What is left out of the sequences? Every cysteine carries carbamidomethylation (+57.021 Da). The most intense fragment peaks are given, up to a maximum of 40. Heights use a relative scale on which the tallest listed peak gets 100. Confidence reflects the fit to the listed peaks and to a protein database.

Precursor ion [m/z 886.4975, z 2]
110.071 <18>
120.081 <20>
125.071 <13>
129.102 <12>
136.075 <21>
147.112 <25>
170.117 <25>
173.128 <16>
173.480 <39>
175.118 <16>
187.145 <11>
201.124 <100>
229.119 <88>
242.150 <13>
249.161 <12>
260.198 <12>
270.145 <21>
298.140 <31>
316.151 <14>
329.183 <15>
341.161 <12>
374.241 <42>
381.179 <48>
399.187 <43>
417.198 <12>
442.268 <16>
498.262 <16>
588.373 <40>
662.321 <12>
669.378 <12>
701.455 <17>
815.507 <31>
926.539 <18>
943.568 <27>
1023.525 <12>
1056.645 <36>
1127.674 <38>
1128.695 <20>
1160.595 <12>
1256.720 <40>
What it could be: {"DLSTVEALQNLK(hib)NLK": 0.90}
Molecular formula: C77H134N20O27; Mass error: +4.4 ppm; Matched intensity: 67%; Protein: Acidic leucine-rich nuclear phosphoprotein 32 family member E (Anp32e, P97822); Position in protein: 102-116; Precursor neutral mass: 1770.980 Da; Order not fixed by the main ion series: D1-L2
Ions assigned:
mz,ion
147.112,y1
260.198,y2
374.241,y3
588.373,y4
701.455,y5
815.507,y6
943.568,y7
1056.645,y8
1127.674,y9
1256.720,y10
229.119,b2
316.151,b3
417.198,b4
129.102,y1-H2O
926.539,y7-NH3
298.140,b3-H2O
399.187,b4-H2O
498.262,b5-H2O
201.124,a2
242.150,int. LQ
329.183,int. K(hib)N
442.268,int. NLK(hib)

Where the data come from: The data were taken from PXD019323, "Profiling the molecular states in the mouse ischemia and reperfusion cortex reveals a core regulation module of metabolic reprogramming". This one is from Mus musculus. The sample was digested using trypsin. Instrument and fragmentation method: Q Exactive Plus, HCD.